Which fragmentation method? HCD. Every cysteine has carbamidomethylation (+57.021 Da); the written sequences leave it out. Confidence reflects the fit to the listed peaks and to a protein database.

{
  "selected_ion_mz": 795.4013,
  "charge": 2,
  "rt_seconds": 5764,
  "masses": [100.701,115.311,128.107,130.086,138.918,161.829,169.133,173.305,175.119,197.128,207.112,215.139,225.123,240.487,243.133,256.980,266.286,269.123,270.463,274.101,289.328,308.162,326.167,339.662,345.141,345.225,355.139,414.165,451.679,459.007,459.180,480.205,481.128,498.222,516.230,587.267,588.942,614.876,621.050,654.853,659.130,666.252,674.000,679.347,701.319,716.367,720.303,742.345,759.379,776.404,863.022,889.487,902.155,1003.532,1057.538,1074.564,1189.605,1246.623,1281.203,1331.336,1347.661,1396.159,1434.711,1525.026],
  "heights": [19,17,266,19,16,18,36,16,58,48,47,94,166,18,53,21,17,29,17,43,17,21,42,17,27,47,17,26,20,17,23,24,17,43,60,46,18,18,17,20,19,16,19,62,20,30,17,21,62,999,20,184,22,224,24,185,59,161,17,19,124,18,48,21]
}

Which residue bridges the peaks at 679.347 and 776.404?
Delta = 97.057; match: proline (P) (residue mass 97.053).

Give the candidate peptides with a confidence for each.
[Acetyl]-LSTGDANLPGNYGLR - confident, 99%

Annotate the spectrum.
128.107 = a1+, 175.119 = y1+, 215.139 = a2+, 225.123 = b2-H2O+, 243.133 = b2+, 269.123 = PGN internal, 274.101 = TGD internal, 326.167 = b3-H2O+, 345.141 = TGDA internal, 345.225 = y3+, 498.222 = b5-H2O+, 516.230 = b5+, 587.267 = b6+, 679.347 = y6+, 701.319 = b7+, 759.379 = y7-NH3+, 776.404 = y7+, 889.487 = y8+, 1003.532 = y9+, 1057.538 = y10-NH3+, 1074.564 = y10+, 1189.605 = y11+, 1246.623 = y12+, 1347.661 = y13+, 1434.711 = y14+

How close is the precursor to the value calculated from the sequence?
Calculated m/z 795.3995 implies an error of +2.2 ppm.

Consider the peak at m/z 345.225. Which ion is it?
m/z 345.225, ion y3+, the last 3 residues (GLR), charge 1+.